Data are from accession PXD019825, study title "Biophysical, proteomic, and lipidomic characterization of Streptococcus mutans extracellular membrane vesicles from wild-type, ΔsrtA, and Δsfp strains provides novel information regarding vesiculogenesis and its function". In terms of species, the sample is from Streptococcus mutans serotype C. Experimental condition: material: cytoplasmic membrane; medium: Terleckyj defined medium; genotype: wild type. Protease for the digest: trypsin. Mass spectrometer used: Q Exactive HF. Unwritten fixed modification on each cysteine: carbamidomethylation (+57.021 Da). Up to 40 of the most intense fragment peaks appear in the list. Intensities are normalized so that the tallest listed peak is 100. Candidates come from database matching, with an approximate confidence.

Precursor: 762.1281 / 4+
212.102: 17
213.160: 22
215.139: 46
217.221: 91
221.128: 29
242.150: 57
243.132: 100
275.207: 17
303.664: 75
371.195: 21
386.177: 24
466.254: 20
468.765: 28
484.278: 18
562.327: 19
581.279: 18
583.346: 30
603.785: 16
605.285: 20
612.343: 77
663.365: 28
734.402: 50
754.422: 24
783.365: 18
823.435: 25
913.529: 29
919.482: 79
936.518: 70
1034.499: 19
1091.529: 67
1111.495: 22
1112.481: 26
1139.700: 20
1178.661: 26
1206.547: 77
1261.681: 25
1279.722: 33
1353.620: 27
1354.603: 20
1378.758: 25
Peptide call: GALELVIKPYDTYQTFDGDGQATSAEKK
Confidence in the match: 99%
Modified residues: none | Formula: C135H209N33O47 | Theoretical neutral mass: 3044.4979 Da | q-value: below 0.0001 | Protein's organism: Streptococcus mutans | Measured neutral mass: 3044.483 Da | Residues the ladder does not order: G1-L3, I7-K8, P9-T15, G20-Q21, S24-E26
Fragment annotation:
212.102: 17 unassigned
213.160: 22 unassigned
215.139: 46 unassigned
217.221: 91 unassigned
221.128: 29 unassigned
242.150: 57 b3
243.132: 100 unassigned
275.207: 17 y2
303.664: 75 unassigned
371.195: 21 b4
386.177: 24 unassigned
466.254: 20 unassigned
468.765: 28 unassigned
484.278: 18 b5
562.327: 19 y5
581.279: 18 unassigned
583.346: 30 b6
603.785: 16 y12(2+)
605.285: 20 unassigned
612.343: 77 unassigned
663.365: 28 y6
734.402: 50 y7
754.422: 24 unassigned
783.365: 18 y15-17(2+)
823.435: 25 unassigned
913.529: 29 unassigned
919.482: 79 y9
936.518: 70 unassigned
1034.499: 19 y10
1091.529: 67 y11
1111.495: 22 y20(2+)
1112.481: 26 unassigned
1139.700: 20 unassigned
1178.661: 26 unassigned
1206.547: 77 y12
1261.681: 25 unassigned
1279.722: 33 unassigned
1353.620: 27 y13
1354.603: 20 unassigned
1378.758: 25 unassigned
Another precursor seems to contribute: RNDLIPNLLETVK, 2+, precursor 762.94. Ions: 386.177 -> b3, 612.343 -> b5, 823.435 -> b7, 913.529 -> y8, 936.518 -> b8, 1139.700 -> y10, 1378.758 -> b12